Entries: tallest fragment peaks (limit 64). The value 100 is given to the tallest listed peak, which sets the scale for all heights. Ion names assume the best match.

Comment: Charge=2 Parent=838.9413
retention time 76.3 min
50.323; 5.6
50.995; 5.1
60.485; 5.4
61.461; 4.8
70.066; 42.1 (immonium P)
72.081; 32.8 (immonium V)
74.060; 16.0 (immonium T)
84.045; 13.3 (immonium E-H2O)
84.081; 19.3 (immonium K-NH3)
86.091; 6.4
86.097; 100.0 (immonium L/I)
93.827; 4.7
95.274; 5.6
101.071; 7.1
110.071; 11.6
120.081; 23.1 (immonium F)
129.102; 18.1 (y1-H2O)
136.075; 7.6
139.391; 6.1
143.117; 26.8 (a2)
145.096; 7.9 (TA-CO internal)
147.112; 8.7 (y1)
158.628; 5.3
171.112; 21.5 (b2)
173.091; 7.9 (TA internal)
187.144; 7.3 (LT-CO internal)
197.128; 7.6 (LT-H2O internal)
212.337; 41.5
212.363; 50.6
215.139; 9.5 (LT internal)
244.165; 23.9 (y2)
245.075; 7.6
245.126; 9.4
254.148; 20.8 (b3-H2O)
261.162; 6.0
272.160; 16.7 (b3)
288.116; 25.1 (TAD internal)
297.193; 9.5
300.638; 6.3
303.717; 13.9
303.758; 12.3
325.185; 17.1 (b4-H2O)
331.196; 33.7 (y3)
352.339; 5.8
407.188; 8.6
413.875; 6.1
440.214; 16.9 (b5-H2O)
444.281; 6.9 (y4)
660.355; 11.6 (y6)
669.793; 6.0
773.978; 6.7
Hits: {"GLTADFIEAVSEISPK": "90%"}
Modified residues: none | Elemental formula: C75H121N17O26 | Mass error: +0.7 ppm | Explained intensity: 67% | Backbone bonds with an ion: 7 of 15 | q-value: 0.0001 | Order not fixed by the main ion series: G1-L2, A4-V10, S11-E12

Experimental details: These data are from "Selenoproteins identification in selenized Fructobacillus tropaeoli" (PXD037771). Source organism: Fructobacillus tropaeoli. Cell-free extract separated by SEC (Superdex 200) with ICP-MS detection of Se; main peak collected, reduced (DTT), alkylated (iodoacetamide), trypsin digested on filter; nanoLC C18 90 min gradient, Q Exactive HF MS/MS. The sample: strain: CRL 2034; material: cell-free extract; medium: MRSf; time: 24 h growth; extract: size-exclusion chromatography selenium peak fraction, trypsin digest. Proteins were digested with trypsin. Peptides were fragmented with HCD and the spectra were recorded on Q Exactive HF.